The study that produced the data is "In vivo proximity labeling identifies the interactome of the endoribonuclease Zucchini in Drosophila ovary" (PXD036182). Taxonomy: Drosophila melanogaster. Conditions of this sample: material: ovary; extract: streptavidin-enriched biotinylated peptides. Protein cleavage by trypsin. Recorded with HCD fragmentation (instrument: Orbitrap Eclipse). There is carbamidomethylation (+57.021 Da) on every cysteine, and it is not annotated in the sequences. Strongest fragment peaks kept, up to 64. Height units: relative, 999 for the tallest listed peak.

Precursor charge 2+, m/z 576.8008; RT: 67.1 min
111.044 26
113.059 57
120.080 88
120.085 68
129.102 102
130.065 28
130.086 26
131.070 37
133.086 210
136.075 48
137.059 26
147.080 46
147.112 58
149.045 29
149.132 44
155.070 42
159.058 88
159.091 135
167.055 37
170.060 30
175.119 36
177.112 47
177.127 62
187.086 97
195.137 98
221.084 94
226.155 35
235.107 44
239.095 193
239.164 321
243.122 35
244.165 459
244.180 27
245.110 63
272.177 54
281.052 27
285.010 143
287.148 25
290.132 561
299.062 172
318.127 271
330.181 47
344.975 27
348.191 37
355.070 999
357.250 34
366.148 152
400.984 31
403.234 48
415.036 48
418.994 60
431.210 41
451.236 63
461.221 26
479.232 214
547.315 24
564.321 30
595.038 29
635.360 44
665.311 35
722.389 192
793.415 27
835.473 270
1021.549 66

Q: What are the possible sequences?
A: MWISFMIPK
Estimated confidence: high
Other possibilities: nothing close

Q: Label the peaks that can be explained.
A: 147.112 -> y1; 244.165 -> y2; 357.250 -> y3; 635.360 -> y5; 722.389 -> y6; 835.473 -> y7; 1021.549 -> y8; 318.127 -> b2; 431.210 -> b3; 665.311 -> b5; 129.102 -> y1-H2O; 130.086 -> y1-NH3; 226.155 -> y2-H2O; 290.132 -> a2; 330.181 -> int ISF-H2O; 348.191 -> int ISF; 366.148 -> int SFM; 479.232 -> int ISFM; 120.080 -> immonium F; 159.091 -> immonium W

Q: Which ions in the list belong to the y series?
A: y1, y2, y3, y5, y6, y7 and y8.

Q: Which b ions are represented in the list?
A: b2, b3 and b5.